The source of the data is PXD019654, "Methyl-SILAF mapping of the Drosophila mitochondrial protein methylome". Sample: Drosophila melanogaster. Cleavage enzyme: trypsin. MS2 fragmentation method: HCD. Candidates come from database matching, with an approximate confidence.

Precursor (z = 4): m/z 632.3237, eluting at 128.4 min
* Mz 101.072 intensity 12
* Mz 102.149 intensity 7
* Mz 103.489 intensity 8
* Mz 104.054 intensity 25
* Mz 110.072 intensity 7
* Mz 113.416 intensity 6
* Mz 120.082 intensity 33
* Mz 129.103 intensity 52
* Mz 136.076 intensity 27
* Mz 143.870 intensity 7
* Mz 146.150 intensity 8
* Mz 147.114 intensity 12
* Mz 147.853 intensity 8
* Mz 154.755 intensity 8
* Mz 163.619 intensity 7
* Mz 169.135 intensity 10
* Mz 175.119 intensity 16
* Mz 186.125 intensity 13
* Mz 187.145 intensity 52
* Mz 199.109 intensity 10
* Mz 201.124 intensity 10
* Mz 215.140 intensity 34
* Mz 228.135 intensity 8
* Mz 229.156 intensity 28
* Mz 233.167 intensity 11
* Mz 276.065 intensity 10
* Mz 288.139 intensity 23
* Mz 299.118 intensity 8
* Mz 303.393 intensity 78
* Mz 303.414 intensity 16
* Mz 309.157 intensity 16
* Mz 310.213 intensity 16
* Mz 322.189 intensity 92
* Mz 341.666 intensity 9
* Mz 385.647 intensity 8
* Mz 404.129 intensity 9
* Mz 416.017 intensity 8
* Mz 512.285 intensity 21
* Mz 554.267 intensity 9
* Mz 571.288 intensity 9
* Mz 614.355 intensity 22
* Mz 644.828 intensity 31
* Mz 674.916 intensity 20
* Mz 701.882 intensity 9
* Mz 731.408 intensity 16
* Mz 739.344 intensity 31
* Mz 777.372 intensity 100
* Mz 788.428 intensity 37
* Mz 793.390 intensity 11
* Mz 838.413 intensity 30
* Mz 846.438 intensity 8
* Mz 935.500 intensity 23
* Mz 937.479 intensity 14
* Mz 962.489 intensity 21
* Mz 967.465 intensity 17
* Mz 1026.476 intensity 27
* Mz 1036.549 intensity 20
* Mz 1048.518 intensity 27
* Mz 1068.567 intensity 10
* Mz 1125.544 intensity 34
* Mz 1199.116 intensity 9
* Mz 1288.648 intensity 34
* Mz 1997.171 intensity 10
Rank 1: KDFYQGVMGVIPTQGKPWGDFR (confidence 99%)
PTMs: none
Calculated mass: 2525.2525 Da
Precursor error: +5.2 ppm
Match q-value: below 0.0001
Source protein: Probable cytochrome P450 12a4, mitochondrial (Cyp12a4, Q9VE00)
Residues: 137-158
Neutral mass: 2525.266 Da
What each peak is: 175.119 [y1]; 322.189 [y2]; 777.372 [y6]; 962.489 [y8]; 1288.648 [y11]; 644.828 [y11(2+)]; 554.267 [b4]; 341.666 [b5(2+)]; 739.344 [b6]; 838.413 [b7]; 1026.476 [b9]; 1125.544 [b10]; 288.139 [internal GVM]; 310.213 [internal VIP]; 512.285 [internal PTQGK]; 101.072 [Imm-Q]; 104.054 [Imm-M]; 120.082 [Imm-F]; 136.076 [Imm-Y]